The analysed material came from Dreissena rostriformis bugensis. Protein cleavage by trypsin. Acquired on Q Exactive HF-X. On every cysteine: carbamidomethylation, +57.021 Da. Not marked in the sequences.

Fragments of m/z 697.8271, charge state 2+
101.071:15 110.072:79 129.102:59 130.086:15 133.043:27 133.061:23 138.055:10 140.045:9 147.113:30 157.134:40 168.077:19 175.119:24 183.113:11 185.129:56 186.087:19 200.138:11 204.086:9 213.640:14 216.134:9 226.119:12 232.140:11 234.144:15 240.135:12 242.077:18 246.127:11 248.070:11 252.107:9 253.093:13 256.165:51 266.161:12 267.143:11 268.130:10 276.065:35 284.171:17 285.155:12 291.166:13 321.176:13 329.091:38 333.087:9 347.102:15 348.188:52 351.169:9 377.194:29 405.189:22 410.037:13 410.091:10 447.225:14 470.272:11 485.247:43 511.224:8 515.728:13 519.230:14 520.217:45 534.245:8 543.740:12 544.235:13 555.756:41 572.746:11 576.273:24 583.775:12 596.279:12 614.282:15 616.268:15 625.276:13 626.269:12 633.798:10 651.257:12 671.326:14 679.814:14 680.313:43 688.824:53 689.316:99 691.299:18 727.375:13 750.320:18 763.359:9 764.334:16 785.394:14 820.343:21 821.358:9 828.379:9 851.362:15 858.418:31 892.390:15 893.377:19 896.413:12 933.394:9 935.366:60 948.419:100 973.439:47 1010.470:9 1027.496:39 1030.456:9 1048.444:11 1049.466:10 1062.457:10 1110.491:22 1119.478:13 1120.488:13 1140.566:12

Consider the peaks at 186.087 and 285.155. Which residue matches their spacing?
The step is 99.068; valine (V) has residue mass 99.068 and matches it.

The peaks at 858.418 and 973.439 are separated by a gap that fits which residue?
Delta = 115.021; match: aspartate (D) (residue mass 115.027).

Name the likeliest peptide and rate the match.
- QGVHDMLEHGGSK (confidence 99%)

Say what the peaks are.
y1+ 147.113 | y2+ 234.144 | y3+ 291.166 | y4+ 348.188 | y5+ 485.247 | y6+ 614.282 | y7+ 727.375 | y8+ 858.418 | y9+ 973.439 | y10+ 1110.491 | y10++ 555.756 | y12++ 633.798 | b2+ 186.087 | b3+ 285.155 | y1-H2O+ 129.102 | y1-NH3+ 130.086 | y2-H2O+ 216.134 | y6-H2O+ 596.279 | y12-NH3++ 625.276 | b2-H2O+ 168.077 | b3-H2O+ 267.143 | b3-NH3+ 268.130 | b4-NH3+ 405.189 | b5-H2O+ 519.230 | b5-NH3+ 520.217 | b6-NH3+ 651.257 | b7-H2O+ 763.359 | b7-NH3+ 764.334 | b8-H2O+ 892.390 | b8-NH3+ 893.377 | b9-NH3++ 515.728 | b10-H2O++ 543.740 | b10-NH3++ 544.235 | b11-NH3++ 572.746 | b12-NH3++ 616.268 | a1+ 101.071 | precursor-H2O++ 688.824 | precursor-NH3++ 689.316 | internal-HGG 252.107 | internal-HD 253.093 | imm(H) 110.072

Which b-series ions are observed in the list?
b2 and b3.

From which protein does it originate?
Uncharacterized protein (DPMN_046564, A0A9D4D832, Dreissena polymorpha), residues 117 to 129.

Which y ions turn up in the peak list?
y1, y2, y3, y4, y5, y6, y7, y8, y9, y10 and y12.